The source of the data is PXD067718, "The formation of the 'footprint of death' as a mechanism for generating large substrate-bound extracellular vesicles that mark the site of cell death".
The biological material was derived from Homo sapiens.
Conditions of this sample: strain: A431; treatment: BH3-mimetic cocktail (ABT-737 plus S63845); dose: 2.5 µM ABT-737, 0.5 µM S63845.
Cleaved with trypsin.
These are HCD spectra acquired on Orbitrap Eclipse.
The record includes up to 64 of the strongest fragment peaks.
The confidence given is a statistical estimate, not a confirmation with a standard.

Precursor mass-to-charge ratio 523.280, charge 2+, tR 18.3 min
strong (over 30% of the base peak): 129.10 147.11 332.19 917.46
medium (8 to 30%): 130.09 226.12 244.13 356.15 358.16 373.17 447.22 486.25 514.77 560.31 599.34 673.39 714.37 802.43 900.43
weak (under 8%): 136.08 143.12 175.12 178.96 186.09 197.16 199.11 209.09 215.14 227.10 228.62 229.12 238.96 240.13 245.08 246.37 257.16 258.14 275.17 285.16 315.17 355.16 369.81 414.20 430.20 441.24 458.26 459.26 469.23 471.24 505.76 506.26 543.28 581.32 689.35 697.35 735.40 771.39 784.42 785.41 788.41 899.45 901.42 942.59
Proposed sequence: KDEILDGQK (confidence 99%)
Molecular formula: C44H76N12O17
Monoisotopic mass: 1044.5451 Da
Share of listed intensity explained: 85%
Source protein: Activating signal cointegrator 1 (TRIP4, Q15650)
Residues: 89-97
Precursor neutral mass: 1044.545 Da
Ion assignments: 147.11 y1+, 275.17 y2+, 332.19 y3+, 447.22 y4+, 560.31 y5+, 673.39 y6+, 802.43 y7+, 917.46 y8+, 244.13 b2+, 373.17 b3+, 486.25 b4+, 599.34 b5+, 714.37 b6+, 771.39 b7+, 899.45 b8+, 129.10 y1-H2O+, 130.09 y1-NH3+, 257.16 y2-H2O+, 258.14 y2-NH3+, 315.17 y3-NH3+, 543.28 y5-NH3+, 784.42 y7-H2O+, 785.41 y7-NH3+, 900.43 y8-NH3+, 226.12 b2-H2O+, 227.10 b2-NH3+, 355.16 b3-H2O+, 356.15 b3-NH3+, 469.23 b4-NH3+, 581.32 b5-H2O+, 697.35 b6-NH3+, 458.26 a4+, 514.77 prec-NH3++, 186.09 int. GQ, 229.12 int. LD, 245.08 int. DE, 358.16 int. DEI, 471.24 int. DEIL